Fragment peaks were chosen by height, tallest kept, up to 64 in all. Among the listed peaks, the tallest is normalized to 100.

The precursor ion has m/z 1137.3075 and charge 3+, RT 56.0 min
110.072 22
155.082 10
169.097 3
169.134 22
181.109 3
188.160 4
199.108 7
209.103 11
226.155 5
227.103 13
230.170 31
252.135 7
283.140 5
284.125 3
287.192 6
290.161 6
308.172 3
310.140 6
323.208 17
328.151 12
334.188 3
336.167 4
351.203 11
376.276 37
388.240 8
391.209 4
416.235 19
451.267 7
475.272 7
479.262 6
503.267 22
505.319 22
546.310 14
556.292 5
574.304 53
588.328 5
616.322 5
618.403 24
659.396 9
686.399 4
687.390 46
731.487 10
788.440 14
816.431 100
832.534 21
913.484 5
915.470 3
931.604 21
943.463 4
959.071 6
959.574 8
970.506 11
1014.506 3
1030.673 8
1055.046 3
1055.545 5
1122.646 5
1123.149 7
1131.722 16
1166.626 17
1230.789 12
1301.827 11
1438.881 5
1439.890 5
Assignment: [TMT6plex]-GESALEPGPVPETPAGGPVHAVTVVTLLEK[TMT6plex]
Probability: 99%
Other candidates: -
PTMs: a TMT 6/10/11-plex tag on the N-terminus and a TMT 6/10/11-plex tag on K30
Elemental formula: C148[13C]8H255N35[15N]2O47
Monoisotopic mass: 3408.8910 Da
Mass error: +2.8 ppm
Explained intensity: 89%
Backbone bonds with an ion: 21 of 29
From protein: Caveolae-associated protein 3 (Cavin3, Q91VJ2)
What each peak is: y1 at 376.28, y2 at 505.32, y3 at 618.40, y4 at 731.49, y5 at 832.53, y6 at 931.60, y7 at 1030.67, y8 at 1131.72, y9 at 1230.79, y10 at 1301.83, y11 at 1438.88, y17^2 at 959.07, y20^2 at 1122.65, b1 at 287.19, b2 at 416.24, b3 at 503.27, b4 at 574.30, b5 at 687.39, b6 at 816.43, b7 at 913.48, b8 at 970.51, b10 at 1166.63, b20^2 at 1055.05, b4-H2O at 556.29, a2 at 388.24, a3 at 475.27, a4 at 546.31, a5 at 659.40, a6 at 788.44, int PG at 155.08, int PA at 169.10, int HA-CO at 181.11, int TP at 199.11, int HA at 209.10, int EP at 227.10, int PGP at 252.14, int PAGG at 283.14, int EPG at 284.13, int VHA at 308.17, int PET-H2O at 310.14, int PET at 328.15, int PVH at 334.19, int PGPV at 351.20, int GPVH at 391.21, int PAGGPV at 479.26, immonium H at 110.07, intact tag at 230.17, y17^2 iso1 at 959.57, b20^2 iso1 at 1055.55, y20^2 iso1 at 1123.15, y11 iso1 at 1439.89

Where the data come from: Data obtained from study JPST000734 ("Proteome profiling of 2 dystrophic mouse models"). The sample derives from Mus musculus. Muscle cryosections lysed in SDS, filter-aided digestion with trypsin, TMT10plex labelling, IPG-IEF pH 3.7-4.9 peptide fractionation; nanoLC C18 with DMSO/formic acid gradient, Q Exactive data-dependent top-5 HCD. Sample conditions: strain: C57BL/6 background; material: tibialis anterior muscle; health: mixed: healthy and Duchenne muscular dystrophy models; time: 16 weeks of age; multiplexed genotypes: wild type, mdx, mdx52 (3 mice each); fraction: IEF fraction 50. The digestion used trypsin. Precursors were fragmented using HCD; instrument: Q Exactive.